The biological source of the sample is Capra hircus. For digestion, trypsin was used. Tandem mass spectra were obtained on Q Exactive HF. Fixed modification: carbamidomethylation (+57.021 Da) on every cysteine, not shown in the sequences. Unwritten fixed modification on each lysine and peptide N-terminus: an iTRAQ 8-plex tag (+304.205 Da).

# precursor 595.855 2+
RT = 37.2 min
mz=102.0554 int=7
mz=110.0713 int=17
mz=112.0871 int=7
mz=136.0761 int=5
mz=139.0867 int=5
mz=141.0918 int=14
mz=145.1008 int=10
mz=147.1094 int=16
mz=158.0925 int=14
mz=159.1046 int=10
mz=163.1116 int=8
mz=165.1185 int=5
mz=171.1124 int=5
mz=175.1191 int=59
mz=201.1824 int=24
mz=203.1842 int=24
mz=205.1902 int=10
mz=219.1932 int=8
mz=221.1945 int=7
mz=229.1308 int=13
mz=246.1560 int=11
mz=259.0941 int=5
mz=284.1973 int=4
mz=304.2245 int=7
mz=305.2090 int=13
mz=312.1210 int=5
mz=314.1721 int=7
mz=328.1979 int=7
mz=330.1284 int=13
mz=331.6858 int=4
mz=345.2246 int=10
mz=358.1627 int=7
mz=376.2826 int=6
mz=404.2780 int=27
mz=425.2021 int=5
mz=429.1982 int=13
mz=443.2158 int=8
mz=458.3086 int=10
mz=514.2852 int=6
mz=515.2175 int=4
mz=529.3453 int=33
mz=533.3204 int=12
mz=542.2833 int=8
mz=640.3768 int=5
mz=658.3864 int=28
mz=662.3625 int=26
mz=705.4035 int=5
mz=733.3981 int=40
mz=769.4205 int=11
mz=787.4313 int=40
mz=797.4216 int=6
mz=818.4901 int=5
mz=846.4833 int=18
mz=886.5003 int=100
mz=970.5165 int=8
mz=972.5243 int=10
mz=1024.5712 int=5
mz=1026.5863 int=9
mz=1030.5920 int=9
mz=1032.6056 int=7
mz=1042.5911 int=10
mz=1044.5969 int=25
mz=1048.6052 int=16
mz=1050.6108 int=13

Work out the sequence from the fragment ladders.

Since the precursor at m/z 595.855 has charge 2+, its neutral mass is 1189.695 Da.

We read the y series from the C-terminus, starting from water plus a proton (19.018):
y1 175.1191: +156.1013 = R
y2 246.1560: +71.0369 = A
y3 345.2246: +99.0686 = V
y4 458.3086: +113.0840 = L/I
y5 529.3453: +71.0367 = A
y6 658.3864: +129.0411 = E
y7 787.4313: +129.0449 = E
Spacing between the final y ion and MH+: 403.27 = V with the terminal +304.21

b ladder (N-terminus first), start = proton (1.007):
b1 404.2780: +403.2707 = V with the terminal +304.21
b2 533.3204: +129.0424 = E
b3 662.3625: +129.0421 = E
b4 733.3981: +71.0356 = A
b5 846.4833: +113.0852 = L/I
Remainder from the last b ion to MH+ minus water: 326.21 = a gap of unknown composition

Matched to VEEALVAR, 1189.697 Da calc. The masses do not tell L from I, so that choice is not read from the ladders.

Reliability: 0.99
Explained peaks:
  175.1191 y(1)
  787.4313 y(7)
  733.3981 b(4)
  529.3453 y(5)
  658.3864 y(6)
  404.2780 b(1)
  662.3625 b(3)
  846.4833 b(5)
  158.0925 y(1)-NH3
  330.1284 internal EEA
  229.1308 y(2)-NH3
  533.3204 b(2)
  246.1560 y(2)
  769.4205 y(7)-H2O
  458.3086 y(4)
  345.2246 y(3)
  443.2158 internal EEAL
  112.0871 R-NH3 immonium
  102.0554 E immonium
  328.1979 y(3)-NH3
  314.1721 internal EAL
  376.2826 a(1)
  259.0941 internal EE
  171.1124 internal VA
  640.3768 y(6)-H2O
  312.1210 internal EEA-H2O
  705.4035 a(4)
  818.4901 a(5)
  284.1973 internal ALV